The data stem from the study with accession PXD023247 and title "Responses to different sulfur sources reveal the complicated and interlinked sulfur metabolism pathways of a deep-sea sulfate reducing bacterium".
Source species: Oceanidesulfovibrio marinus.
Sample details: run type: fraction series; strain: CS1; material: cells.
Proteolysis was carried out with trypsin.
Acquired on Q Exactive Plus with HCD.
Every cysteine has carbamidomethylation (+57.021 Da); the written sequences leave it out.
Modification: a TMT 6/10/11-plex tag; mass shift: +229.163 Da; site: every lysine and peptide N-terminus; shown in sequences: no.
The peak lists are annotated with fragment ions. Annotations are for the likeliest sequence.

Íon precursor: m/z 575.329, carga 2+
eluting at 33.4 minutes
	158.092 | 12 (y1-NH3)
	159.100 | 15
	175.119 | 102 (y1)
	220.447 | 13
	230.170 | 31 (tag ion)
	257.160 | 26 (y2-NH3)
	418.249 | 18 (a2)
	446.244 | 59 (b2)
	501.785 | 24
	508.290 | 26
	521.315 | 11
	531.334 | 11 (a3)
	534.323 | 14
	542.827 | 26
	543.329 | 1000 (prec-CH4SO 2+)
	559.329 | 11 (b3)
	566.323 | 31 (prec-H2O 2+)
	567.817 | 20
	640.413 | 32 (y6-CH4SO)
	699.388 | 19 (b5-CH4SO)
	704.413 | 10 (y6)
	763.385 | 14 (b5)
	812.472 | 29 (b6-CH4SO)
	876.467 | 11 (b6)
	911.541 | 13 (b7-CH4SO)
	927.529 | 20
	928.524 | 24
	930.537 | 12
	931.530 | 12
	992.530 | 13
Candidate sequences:
- TDLM[Oxidation]GLVR [very high, 99%]
Intensity explained: 86%
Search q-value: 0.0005
Species: Oceanidesulfovibrio marinus